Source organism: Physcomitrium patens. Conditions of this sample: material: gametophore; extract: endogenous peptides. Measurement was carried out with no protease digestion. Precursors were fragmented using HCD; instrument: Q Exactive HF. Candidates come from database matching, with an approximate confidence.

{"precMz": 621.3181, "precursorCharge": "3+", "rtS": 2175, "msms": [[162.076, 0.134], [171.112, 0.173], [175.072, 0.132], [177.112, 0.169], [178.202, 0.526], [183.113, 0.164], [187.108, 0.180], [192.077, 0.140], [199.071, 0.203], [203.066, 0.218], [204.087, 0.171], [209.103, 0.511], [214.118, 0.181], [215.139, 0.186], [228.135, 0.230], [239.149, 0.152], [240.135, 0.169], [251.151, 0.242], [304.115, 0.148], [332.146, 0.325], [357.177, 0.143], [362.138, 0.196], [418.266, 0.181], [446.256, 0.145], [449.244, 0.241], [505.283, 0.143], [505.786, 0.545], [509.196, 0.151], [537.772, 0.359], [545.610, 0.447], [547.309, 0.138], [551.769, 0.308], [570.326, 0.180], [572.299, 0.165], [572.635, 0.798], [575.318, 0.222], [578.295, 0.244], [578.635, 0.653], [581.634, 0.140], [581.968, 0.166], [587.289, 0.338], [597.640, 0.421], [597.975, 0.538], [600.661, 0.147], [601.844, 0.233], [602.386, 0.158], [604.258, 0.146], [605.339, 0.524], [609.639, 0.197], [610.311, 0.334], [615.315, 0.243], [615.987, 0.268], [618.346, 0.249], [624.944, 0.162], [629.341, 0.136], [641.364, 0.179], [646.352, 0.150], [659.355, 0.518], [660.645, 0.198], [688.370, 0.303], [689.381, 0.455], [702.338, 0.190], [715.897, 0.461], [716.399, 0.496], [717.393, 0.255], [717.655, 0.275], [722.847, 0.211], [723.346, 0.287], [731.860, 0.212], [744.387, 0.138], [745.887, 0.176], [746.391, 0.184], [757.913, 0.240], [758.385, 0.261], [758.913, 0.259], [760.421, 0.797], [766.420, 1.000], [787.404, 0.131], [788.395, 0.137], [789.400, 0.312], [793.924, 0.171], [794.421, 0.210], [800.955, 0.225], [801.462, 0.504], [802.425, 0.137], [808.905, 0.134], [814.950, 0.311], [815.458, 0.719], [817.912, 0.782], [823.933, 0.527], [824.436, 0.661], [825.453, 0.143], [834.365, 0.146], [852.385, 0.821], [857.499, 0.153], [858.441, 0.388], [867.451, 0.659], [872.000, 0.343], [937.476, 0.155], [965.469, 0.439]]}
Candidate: AGVGSDHIDLHAAAEKGLT (99%)
Molecular formula: C79H128N24O28
Backbone bonds with an ion: 13 of 18
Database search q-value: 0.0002
Protein: Formate dehydrogenase, mitochondrial (LOC112293912, A0A7I4B448)
Residues: 144-162
Species: Physcomitrium patens
Residues the ladder does not order: H7-D9, K16-T19
Ion assignments: {"214.118": "internal GVG", "215.139": "y2-H2O", "228.135": "b3", "418.266": "y4", "449.244": "y9^2+", "505.786": "y10^2+", "545.610": "y16^3+", "547.309": "y5", "551.769": "b11^2+", "578.635": "y17^3+", "587.289": "b12^2+", "597.640": "y18^3+", "597.975": "y18^3+ iso1", "615.315": "precursor-H2O^3+", "618.346": "y6", "688.370": "y13^2+", "689.381": "y7", "722.847": "b15^2+", "723.346": "b15^2+ iso1", "745.887": "y14^2+", "746.391": "y14^2+ iso1", "760.421": "y8", "789.400": "y15^2+", "808.905": "y16-H2O^2+", "817.912": "y16^2+", "852.385": "b9", "858.441": "y17-H2O^2+", "867.451": "y17^2+", "937.476": "a10", "965.469": "b10"}